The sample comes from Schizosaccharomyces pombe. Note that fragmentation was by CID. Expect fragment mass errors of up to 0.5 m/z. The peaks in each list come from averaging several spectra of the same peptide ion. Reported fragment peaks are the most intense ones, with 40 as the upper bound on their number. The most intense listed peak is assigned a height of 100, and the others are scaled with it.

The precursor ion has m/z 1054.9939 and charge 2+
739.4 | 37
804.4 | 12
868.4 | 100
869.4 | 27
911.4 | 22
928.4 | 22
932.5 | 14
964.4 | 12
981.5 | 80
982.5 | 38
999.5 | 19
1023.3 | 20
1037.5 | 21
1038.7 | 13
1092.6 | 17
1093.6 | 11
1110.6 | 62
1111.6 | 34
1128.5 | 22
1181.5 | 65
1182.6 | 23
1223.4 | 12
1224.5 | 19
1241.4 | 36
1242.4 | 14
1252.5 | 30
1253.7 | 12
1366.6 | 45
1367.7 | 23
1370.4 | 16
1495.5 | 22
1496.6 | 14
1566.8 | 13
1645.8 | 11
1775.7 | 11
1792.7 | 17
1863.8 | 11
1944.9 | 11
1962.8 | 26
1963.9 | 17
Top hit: IDAENAENAAEIEM[Oxidation]QFAVK
How sure: 99%
PTMs: oxidation on M14 | Chemical formula: C89H141N23O34S | Theoretical neutral mass: 2107.9732 Da | Share of listed intensity explained: 92% | Backbone bonds with an ion: 13 of 18 | Order not fixed by the main ion series: I1-N5, M14-Q15
Ion assignments: 868.4 = y7 | 981.5 = y8 | 1181.5 = y10 | 1110.6 = y9 | 1366.6 = y12 | 982.5 = y8 isotope | 739.4 = y6 | 1241.4 = b12 | 1111.6 = y9 isotope | 1252.5 = y11 | 869.4 = y7 isotope | 1962.8 = b18 | 1367.7 = y12 isotope | 1182.6 = y10 isotope | 928.4 = b9 | 1128.5 = b11 | 911.4 = b9-NH3 | 1495.5 = y13 | 1224.5 = b12-NH3 | 999.5 = b10 | 1963.9 = b18 isotope | 1792.7 = b16 | 1092.6 = y9-H2O | 1370.4 = b13 | 1242.4 = b12 isotope | 1496.6 = y13 isotope | 1566.8 = y14 | 1253.7 = y11 isotope | 964.4 = y8-NH3 | 1223.4 = b12-H2O | 1775.7 = b16-NH3 | 1645.8 = b15 | 1093.6 = y9-H2O isotope | 1863.8 = b17 | 1944.9 = b18-H2O